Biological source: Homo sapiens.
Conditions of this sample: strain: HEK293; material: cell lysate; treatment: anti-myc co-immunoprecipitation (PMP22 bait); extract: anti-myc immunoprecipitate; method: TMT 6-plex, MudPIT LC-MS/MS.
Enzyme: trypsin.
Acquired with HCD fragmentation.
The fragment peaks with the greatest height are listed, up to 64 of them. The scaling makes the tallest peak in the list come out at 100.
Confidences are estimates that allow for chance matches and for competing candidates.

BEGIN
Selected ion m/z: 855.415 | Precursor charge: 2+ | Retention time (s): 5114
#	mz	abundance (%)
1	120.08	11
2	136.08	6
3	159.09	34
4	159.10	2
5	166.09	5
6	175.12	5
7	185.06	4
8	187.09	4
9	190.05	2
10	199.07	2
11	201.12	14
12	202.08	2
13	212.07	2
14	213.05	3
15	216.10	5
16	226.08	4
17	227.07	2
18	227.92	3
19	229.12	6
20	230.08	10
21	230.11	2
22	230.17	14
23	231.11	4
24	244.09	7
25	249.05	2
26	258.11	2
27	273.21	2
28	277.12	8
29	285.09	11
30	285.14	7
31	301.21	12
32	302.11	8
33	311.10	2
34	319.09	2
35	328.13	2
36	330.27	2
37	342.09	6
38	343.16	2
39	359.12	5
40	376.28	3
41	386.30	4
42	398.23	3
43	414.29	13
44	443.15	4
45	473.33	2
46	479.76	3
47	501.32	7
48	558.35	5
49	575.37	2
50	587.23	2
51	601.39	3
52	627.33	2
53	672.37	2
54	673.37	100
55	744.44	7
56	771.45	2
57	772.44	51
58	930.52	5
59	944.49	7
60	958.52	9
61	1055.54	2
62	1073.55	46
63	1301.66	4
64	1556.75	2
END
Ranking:
* (+229.16)-ALSGDVWDIDNEF	99%
Modified residues: a TMT 6/10/11-plex tag on the N-terminus | Chemical formula: C74[13C]4H113N16[15N]O26 | Theoretical neutral mass: 1708.8147 Da | Bond coverage: 10 of 12 | Observed mass: 1708.815 Da | Peptide ends: one end was not made by the enzyme
Peak annotations: 166.09 -> y1 | 301.21 -> b1 | 414.29 -> b2 | 501.32 -> b3 | 558.35 -> b4 | 673.37 -> b5 | 772.44 -> b6 | 958.52 -> b7 | 1073.55 -> b8 | 1301.66 -> b10 | 277.12 -> y2-H2O | 1055.54 -> b8-H2O | 273.21 -> a1 | 386.30 -> a2 | 473.33 -> a3 | 744.44 -> a6 | 930.52 -> a7 | 201.12 -> internal LS | 202.08 -> internal DN-CO | 216.10 -> internal NE-CO | 226.08 -> internal NE-H2O | 229.12 -> internal DI | 230.08 -> internal DN | 244.09 -> internal NE | 302.11 -> internal WD | 343.16 -> internal IDN | 359.12 -> internal DNE | 120.08 -> imm F | 159.09 -> imm W | 230.17 -> cleaved tag